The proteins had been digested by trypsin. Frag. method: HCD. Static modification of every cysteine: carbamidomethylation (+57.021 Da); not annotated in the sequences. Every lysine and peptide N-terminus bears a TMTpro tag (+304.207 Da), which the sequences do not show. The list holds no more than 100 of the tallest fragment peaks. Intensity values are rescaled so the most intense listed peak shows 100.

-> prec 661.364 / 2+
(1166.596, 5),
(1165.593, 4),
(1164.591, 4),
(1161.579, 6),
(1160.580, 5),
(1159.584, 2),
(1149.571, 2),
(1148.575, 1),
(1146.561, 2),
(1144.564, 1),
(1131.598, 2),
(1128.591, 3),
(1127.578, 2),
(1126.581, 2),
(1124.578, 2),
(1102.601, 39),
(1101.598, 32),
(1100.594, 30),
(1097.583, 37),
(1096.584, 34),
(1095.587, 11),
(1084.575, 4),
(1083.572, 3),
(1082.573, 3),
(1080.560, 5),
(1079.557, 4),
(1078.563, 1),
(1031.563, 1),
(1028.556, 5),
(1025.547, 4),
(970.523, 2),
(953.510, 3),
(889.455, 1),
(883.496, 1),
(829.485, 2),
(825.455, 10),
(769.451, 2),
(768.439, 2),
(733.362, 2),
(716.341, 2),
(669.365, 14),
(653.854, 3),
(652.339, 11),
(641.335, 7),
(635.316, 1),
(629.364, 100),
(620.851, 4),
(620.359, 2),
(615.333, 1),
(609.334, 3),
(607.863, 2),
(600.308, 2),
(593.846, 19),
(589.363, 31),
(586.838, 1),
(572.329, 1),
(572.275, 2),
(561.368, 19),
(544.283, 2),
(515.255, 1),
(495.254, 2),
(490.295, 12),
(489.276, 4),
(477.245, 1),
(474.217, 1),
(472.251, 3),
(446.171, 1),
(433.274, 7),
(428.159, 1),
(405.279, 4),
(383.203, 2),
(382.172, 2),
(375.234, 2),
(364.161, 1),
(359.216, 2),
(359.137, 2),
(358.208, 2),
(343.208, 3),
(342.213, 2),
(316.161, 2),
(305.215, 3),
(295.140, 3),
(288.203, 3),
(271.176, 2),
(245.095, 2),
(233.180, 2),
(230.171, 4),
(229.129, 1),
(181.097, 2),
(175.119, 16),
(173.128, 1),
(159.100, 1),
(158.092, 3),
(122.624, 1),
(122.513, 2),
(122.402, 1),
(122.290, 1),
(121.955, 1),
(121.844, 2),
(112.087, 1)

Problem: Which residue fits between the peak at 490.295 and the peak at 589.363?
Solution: Between the peaks lies a gap of 99.068, matching valine (V), for which the residue mass is 99.068.

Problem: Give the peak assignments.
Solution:
175.119 → y1 +R
288.203 → y2 +L
375.234 → y3 +S
489.276 → y4 +N
733.362 → y6 +PM[+15.9949]
889.455 → y8 +GV
433.274 → b1 +Q
490.295 → b2 +G
589.363 → b3 +V
158.092 → y1-NH3
271.176 → y2-NH3
358.208 → y3-NH3
472.251 → y4-NH3
669.365 → y6-CH4SO
716.341 → y6-NH3
768.439 → y7-CH4SO
825.455 → y8-CH4SO
769.451 → b5-CH4SO
883.496 → b6-CH4SO
970.523 → b7-CH4SO
405.279 → a1
561.368 → a3
629.364 → precursor-CH4SO^2
112.087 → imm R-NH3
305.215 → tag ion

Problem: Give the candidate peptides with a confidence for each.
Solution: QGVPM[+15.9949]NSLR
Confidence: confident, 99%
Lower-ranked matches: none found

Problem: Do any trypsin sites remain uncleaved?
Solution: There are none.

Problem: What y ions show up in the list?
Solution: y1, y2, y3, y4, y6 and y8.

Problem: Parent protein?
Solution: Small ubiquitin-related modifier 1 (SUMO1, P63165), residues 55 to 63.